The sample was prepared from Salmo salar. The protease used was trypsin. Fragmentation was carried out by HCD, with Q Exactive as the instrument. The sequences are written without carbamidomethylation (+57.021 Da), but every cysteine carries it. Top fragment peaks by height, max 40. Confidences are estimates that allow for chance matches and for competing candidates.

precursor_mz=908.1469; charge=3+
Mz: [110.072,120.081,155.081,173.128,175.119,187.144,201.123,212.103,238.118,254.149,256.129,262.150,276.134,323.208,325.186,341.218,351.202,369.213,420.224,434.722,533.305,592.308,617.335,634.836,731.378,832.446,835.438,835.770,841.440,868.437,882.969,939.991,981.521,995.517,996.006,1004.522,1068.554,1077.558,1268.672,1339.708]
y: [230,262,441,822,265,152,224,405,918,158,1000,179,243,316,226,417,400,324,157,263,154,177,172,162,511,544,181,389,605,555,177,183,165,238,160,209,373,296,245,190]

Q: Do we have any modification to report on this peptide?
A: None to report.

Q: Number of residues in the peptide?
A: The peptide is 25 residues long.

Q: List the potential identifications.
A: SLPGTIFQNTPNLASLSLHNNQLSR (99%)

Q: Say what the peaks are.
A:
- 175.119: y1
- 262.150: y2
- 617.335: y5
- 731.378: y6
- 868.437: y7
- 434.722: y7++
- 981.521: y8
- 1068.554: y9
- 1268.672: y11
- 634.836: y11++
- 1339.708: y12
- 832.446: y15++
- 882.969: y16++
- 939.991: y17++
- 1077.558: y19++
- 841.440: y23+++
- 201.123: b2
- 173.128: a2
- 155.081: PG internal
- 212.103: PN internal
- 238.118: PGT-H2O internal
- 256.129: PGT internal
- 276.134: FQ internal
- 325.186: PNL internal
- 369.213: LPGT internal
- 110.072: imm H
- 120.081: imm F